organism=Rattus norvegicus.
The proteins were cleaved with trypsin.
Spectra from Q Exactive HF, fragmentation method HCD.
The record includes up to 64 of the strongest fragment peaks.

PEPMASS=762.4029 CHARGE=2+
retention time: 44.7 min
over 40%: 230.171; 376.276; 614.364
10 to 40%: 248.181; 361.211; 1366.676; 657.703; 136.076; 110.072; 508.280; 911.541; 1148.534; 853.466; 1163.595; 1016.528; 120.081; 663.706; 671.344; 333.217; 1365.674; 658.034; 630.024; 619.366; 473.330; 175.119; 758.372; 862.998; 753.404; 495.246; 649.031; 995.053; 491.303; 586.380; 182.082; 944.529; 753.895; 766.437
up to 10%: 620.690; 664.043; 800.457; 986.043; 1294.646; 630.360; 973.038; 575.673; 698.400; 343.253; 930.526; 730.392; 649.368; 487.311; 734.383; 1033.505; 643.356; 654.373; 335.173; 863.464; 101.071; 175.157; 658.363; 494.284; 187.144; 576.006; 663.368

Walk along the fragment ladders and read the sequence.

The precursor m/z of 762.4029 at charge 2+ translates to a neutral mass of 1522.791 Da.

y ladder, read from the C-terminal end, beginning with water plus a proton (19.018):
y1 376.276: +357.258 = K(+229.16)
y2 491.303: +115.027 = D
y3 619.366: +128.063 = Q
y4 766.437: +147.071 = F
y5 853.466: +87.029 = S
y6 1016.528: +163.062 = Y
y7 1163.595: +147.067 = F
MH+ minus the last y ion: 360.20 = M with the terminal +229.16

b ions: N-terminus first, starting mass one proton (1.007):
b1 361.211: +360.204 = M with the terminal +229.16
b2 508.280: +147.069 = F
b3 671.344: +163.064 = Y
b4 758.372: +87.028 = S
b6 1033.505: +275.133 = a gap that may be F + Q (this step gives no order)
b7 1148.534: +115.029 = D
Gap from the last b ion to MH+ - H2O: 357.25 = K(+229.16)

Matched to (tmt)-MFYSFQDK(tmt), 1522.790 Da calc.

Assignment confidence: 0.99
Labelled peaks: 376.276 [y1]; 491.303 [y2]; 619.366 [y3]; 766.437 [y4]; 853.466 [y5]; 1016.528 [y6]; 1163.595 [y7]; 361.211 [b1]; 508.280 [b2]; 671.344 [b3]; 758.372 [b4]; 1033.505 [b6]; 1148.534 [b7]; 333.217 [a1]; 643.356 [a3]; 753.404 [parent-H2O²⁺]; 753.895 [parent-NH3²⁺]; 101.071 [Q immonium]; 120.081 [F immonium]; 136.076 [Y immonium]; 230.171 [cleaved tag]